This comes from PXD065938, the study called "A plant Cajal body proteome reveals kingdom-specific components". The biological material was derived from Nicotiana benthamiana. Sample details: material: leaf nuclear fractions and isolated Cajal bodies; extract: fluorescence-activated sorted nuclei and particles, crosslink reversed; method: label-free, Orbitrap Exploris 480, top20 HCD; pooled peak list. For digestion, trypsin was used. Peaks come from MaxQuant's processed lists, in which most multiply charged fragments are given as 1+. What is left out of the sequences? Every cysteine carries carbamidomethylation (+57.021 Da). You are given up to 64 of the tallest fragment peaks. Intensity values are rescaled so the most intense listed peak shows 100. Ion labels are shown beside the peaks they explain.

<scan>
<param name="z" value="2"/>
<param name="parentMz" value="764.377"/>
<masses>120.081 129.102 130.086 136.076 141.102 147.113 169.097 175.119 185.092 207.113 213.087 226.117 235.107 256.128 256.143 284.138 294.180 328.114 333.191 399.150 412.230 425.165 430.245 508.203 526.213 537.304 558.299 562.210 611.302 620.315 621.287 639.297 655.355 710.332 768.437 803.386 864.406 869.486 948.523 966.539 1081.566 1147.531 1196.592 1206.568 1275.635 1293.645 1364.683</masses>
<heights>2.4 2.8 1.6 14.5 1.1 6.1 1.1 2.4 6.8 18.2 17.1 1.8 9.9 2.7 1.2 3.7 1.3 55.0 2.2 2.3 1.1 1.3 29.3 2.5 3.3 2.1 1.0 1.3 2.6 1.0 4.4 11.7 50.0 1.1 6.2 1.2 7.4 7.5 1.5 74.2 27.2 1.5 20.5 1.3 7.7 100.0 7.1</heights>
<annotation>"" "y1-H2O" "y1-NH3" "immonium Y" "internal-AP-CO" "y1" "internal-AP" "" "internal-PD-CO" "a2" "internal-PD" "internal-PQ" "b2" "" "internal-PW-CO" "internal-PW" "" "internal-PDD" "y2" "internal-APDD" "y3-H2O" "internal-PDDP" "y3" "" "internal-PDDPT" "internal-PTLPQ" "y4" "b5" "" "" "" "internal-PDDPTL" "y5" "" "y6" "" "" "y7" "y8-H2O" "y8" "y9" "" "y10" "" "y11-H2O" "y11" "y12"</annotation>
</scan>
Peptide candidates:
1. YAPDDPTLPQPWK: 99%
Modified residues: none | Formula: C72H102N16O21 | Theoretical neutral mass: 1526.7405 Da | Explained intensity: 94% | Bonds covered: 12 of 12 | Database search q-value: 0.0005